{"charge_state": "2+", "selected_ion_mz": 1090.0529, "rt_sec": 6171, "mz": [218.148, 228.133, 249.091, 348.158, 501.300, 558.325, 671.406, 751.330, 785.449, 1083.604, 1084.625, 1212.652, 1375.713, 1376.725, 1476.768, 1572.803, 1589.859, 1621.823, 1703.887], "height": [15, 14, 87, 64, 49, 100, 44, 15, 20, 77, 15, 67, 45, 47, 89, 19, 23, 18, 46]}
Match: M[+15.9949]TVQNLTYEGLQNLGPSVAK
Assignment confidence: confident, 99%
PTMs: oxidation on M1
Chemical formula: C94H155N25O32S
Calculated monoisotopic mass: 2178.0991 Da
Error: -3.6 ppm
Matched intensity: 94%
Bonds covered: 13 of 19
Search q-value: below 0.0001
Protein's organism: Chlamydomonas reinhardtii
Order not shown by the fragments: M1-T2, G10-Q12, P16-V18, A19-K20
Peaks accounted for: 218.148: y(2)+, 228.133: internal VQ, 249.091: b(2)+, 348.158: b(3)+, 501.300: y(5)+, 558.325: y(6)+, 671.406: y(7)+, 785.449: y(8)+, 1083.604: y(11)+, 1212.652: y(12)+, 1375.713: y(13)+, 1376.725: y(13)+ 13C, 1476.768: y(14)+, 1572.803: y(15)-NH3+, 1589.859: y(15)+, 1703.887: y(16)+

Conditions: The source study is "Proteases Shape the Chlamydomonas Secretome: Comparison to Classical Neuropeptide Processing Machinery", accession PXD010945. Taxonomy: Chlamydomonas reinhardtii. Sample conditions: material: soluble secretome of mating gametes; extract: SDS-PAGE gel slice, tryptic digest. Proteins were subjected to digestion with trypsin. Which instrument? Orbitrap Fusion.